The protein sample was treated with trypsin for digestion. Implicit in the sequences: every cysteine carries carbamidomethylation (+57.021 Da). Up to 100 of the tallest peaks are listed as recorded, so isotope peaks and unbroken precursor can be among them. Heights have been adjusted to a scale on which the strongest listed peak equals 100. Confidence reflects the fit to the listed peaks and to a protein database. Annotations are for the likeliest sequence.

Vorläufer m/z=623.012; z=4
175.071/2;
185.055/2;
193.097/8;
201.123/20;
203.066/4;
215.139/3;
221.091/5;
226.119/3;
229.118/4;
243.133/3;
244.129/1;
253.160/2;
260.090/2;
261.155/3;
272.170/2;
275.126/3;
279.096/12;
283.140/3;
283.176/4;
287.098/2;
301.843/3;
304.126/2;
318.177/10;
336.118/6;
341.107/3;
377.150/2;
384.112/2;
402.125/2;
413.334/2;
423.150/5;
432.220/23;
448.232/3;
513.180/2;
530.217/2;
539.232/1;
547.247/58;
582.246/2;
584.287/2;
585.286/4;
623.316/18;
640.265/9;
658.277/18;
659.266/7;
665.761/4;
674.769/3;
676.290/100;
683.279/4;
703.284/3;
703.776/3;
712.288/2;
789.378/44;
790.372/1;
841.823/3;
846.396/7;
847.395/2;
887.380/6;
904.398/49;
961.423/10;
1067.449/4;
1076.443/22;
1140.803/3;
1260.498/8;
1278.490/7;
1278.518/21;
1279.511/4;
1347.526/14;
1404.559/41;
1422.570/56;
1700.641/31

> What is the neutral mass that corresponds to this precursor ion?
(m/z − 1.00728) × 4 = 2488.019 Da.

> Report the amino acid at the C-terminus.
That is lysine (K).

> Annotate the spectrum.
261.155 → y2 +NK
318.177 → y3 +G
432.220 → y4 +N
547.247 → y5 +D
676.290 → y6 +E
789.378 → y7 +L
904.398 → y8 +D
1067.449 → y9 +Y
448.232 → b5
585.286 → b6 +H
846.396 → b8 +NF
961.423 → b9 +D
1076.443 → b10 +D
582.246 → b11²⁺ +S
1278.518 → b12 +D
683.279 → b13²⁺ +S
1422.570 → b14 +G
1700.641 → b16 +YD
244.129 → y2-NH3
530.217 → y5-NH3
658.277 → y6-H2O
659.266 → y6-NH3
887.380 → y8-NH3
1260.498 → b12-H2O
1347.526 → b13-H2O
674.769 → b13-NH3²⁺
1404.559 → b14-H2O
703.284 → b14-NH3²⁺
841.823 → b16-H2O²⁺
175.071 → int. DS-CO
185.055 → int. DS-H2O
193.097 → int. GY-CO
201.123 → int. DL-CO
203.066 → int. DS
215.139 → int. LE-CO
221.091 → int. GY
229.118 → int. DL
243.133 → int. LE
260.090 → int. DSG
275.126 → int. HH
279.096 → int. YD
287.098 → int. DNG
336.118 → int. GYD
423.150 → int. DSGY
847.395 → b8 isotope
1279.511 → b12 isotope

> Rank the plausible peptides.
1) GPGVHHNFDDSDSGYDLEDNGNK (0.99)